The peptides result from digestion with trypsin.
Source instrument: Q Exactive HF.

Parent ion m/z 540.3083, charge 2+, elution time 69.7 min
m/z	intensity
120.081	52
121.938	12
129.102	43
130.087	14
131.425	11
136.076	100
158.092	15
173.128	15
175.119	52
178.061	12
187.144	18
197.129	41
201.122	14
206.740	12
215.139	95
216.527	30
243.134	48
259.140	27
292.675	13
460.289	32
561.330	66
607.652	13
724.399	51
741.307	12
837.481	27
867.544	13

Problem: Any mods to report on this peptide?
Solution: No, nothing to report.

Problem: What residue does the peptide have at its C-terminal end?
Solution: R (arginine).

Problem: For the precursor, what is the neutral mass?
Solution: The expression (m/z − 1.00728) × 2 evaluates to 1078.602 Da.

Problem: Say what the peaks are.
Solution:
175.119 y1 +R
460.289 y4 +AIT
561.330 y5 +T
724.399 y6 +Y
837.481 y7 +L
243.134 b2 +EL
158.092 y1-NH3
259.140 y2-NH3
215.139 a2
136.076 immonium Y

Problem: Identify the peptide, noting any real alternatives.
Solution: ELLYTAITR
Assignment confidence: secure